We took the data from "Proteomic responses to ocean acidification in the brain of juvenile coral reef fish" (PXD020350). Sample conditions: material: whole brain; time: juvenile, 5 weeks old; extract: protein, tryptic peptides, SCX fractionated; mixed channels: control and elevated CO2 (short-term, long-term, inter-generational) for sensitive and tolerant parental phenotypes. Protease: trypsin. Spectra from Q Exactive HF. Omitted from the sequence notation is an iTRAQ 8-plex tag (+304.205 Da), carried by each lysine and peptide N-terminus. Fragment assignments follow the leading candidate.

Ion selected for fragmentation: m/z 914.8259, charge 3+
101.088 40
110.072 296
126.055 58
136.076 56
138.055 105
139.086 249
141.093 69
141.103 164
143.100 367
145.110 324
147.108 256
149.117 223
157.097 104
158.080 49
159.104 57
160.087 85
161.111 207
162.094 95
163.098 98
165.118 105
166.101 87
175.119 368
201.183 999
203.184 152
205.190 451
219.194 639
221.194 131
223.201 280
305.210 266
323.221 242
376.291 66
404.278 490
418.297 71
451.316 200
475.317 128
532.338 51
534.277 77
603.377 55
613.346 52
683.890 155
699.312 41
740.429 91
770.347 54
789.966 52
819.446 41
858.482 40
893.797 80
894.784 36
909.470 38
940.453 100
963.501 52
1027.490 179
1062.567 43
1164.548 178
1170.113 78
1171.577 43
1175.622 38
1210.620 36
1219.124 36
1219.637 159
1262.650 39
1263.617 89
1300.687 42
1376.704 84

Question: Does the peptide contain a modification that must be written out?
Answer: No reportable modification.

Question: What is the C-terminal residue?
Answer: Arginine [R].

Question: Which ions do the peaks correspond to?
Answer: 110.07 -> H immonium, 136.08 -> Y immonium, 175.12 -> y1, 305.21 -> whole tag, 376.29 -> a1, 404.28 -> b1, 475.32 -> b2, 532.34 -> b3, 603.38 -> b4, 683.89 -> b8++, 699.31 -> y5, 740.43 -> b9++, 770.35 -> y6, 789.97 -> b10++, 819.45 -> b6, 858.48 -> b11++, 940.45 -> y8, 1027.49 -> y9, 1164.55 -> y10, 1170.11 -> y19++, 1263.62 -> y11, 1376.70 -> y12

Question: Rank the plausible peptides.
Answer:
  VAGASEKDIVHSGLAYTMER	high, 99%

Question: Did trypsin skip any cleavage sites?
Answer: Uncut after K7; total 1.

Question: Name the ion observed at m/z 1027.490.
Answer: The peak at m/z 1027.490 is the ion y9, which here means the last 9 residues (SGLAYTMER), charge 1+.